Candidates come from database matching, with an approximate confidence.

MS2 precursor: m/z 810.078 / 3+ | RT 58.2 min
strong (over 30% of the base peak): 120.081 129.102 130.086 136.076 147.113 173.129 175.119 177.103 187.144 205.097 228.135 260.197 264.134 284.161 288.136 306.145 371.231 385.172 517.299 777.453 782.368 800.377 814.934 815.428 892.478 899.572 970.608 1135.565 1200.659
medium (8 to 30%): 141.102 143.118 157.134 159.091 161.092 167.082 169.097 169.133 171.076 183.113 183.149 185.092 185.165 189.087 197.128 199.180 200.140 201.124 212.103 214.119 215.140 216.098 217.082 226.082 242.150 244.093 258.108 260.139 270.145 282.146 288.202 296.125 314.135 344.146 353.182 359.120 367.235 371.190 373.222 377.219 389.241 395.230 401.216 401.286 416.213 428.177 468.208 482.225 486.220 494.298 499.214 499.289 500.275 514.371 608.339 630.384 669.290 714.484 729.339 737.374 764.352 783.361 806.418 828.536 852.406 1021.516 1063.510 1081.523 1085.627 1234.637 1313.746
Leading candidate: TSINPSEAPPSIVNEDFLQELK [almost certain]
Mods: none
Molecular formula: C107H170N26O38
Calculated mass: 2427.2169 Da
Intensity explained: 50%
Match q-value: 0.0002
From protein: Alkyldihydroxyacetonephosphate synthase, peroxisomal (Agps, Q8C0I1)
Species: Mus musculus
Measured neutral mass: 2427.212 Da
Order taken from the database: T1-S2, I3-N4, P5-E7, P9-S11
What each peak is:
120.081,imm. F
129.102,y(1)-H2O
130.086,y(1)-NH3
147.113,y(1)
161.092,a(2)
171.076,b(2)-H2O
189.087,b(2)
260.197,y(2)
264.134,int PPS-H2O
282.146,int PPS
284.161,b(3)-H2O
296.125,int PSE-H2O
314.135,int PSE
353.182,int APPS
359.120,int NED
371.190,int LQE
371.231,y(3)-H2O
385.172,int PSEA
389.241,y(3)
395.230,int PPSI
416.213,b(4)
428.177,int NPSE
482.225,int PSEAP
494.298,int PPSIV
499.289,y(4)-H2O
500.275,y(4)-NH3
517.299,y(4)
608.339,int PPSIVN
630.384,y(5)
729.339,b(7)
777.453,y(6)
782.368,b(8)-H2O
783.361,b(8)-NH3
800.377,b(8)
806.418,y(14)-NH3++
814.934,y(14)++
815.428,y(14)++ isotope
892.478,y(7)
1021.516,y(8)
1063.510,b(11)-H2O
1081.523,b(11)
1135.565,y(9)
1234.637,y(10)

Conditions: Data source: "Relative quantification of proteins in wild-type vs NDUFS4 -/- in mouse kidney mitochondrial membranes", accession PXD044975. Sample from Mus musculus. Sample details: material: kidney mitochondrial membranes; genotype: wild type; health: healthy; time: age 4-5 weeks. The proteins underwent trypsin digestion. The instrument in this experiment was Q Exactive HF; ions were fragmented by HCD.